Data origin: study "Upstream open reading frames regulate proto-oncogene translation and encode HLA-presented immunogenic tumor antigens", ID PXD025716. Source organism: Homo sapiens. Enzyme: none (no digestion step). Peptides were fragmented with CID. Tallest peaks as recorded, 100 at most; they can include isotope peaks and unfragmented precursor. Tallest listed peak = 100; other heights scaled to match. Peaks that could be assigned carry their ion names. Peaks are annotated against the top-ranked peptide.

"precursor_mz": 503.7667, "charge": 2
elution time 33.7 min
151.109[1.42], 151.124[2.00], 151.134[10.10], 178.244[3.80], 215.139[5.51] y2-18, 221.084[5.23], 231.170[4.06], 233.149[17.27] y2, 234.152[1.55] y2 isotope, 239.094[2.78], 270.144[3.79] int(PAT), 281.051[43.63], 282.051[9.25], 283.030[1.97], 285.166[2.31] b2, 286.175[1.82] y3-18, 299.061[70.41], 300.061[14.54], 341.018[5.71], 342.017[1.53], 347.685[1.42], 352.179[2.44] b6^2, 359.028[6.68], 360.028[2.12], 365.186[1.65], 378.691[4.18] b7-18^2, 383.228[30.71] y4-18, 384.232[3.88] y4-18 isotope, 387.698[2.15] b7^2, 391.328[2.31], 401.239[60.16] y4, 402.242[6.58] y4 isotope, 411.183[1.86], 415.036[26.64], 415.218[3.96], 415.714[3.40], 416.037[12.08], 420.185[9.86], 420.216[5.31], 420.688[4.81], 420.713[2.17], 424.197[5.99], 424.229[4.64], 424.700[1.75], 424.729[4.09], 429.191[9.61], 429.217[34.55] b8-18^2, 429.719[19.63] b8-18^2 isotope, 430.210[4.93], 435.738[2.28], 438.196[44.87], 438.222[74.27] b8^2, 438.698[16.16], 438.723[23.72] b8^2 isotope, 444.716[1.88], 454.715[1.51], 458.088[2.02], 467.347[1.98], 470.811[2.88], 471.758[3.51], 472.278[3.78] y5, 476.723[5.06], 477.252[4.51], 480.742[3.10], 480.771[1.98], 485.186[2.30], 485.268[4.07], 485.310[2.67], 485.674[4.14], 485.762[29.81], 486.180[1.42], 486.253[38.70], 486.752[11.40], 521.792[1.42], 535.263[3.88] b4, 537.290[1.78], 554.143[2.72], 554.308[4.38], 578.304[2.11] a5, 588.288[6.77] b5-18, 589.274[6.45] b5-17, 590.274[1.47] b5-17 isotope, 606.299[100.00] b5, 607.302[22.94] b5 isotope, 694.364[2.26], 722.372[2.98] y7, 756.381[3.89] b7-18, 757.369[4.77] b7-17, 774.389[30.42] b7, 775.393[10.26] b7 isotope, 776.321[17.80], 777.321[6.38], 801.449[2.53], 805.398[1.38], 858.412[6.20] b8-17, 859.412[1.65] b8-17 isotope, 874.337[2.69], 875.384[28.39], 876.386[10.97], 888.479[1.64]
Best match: QRYSAPATL
Confidence in the match: very likely
Monoisotopic mass: 1005.5243 Da; Share of listed intensity explained: 47%; Backbone bonds with an ion: 6 of 8; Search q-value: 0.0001; Observed mass: 1005.519 Da; Stretches of unproven order: Q1-R2, Y3-S4